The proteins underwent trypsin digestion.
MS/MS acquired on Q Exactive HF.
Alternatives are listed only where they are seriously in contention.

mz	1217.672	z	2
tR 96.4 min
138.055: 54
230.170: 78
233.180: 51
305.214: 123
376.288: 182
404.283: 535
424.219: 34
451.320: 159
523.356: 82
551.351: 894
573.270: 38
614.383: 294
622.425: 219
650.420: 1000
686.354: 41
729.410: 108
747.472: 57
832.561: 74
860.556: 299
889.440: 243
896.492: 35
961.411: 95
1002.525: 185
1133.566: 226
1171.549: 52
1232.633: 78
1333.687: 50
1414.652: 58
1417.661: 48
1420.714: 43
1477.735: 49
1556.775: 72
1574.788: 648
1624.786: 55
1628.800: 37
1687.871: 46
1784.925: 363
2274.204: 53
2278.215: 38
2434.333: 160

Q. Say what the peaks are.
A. 451.320 [y1]; 614.383 [y2]; 729.410 [y3]; 889.440 [y4]; 1002.525 [y5]; 1133.566 [y6]; 1232.633 [y7]; 1333.687 [y8]; 1420.714 [y9]; 1477.735 [y10]; 1574.788 [y11]; 1687.871 [y12]; 1784.925 [y13]; 404.283 [b1]; 551.351 [b2]; 650.420 [b3]; 747.472 [b4]; 860.556 [b5]; 1556.775 [y11-H2O]; 376.288 [a1]; 523.356 [a2]; 622.425 [a3]; 832.561 [a5]; 2434.333 [parent]; 573.270 [int PGSTVM]; 305.214 [intact tag]

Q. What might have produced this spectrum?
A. (tmtpro)-VFVPLPGSTVMLC(cam)DYK(tmtpro) - near certain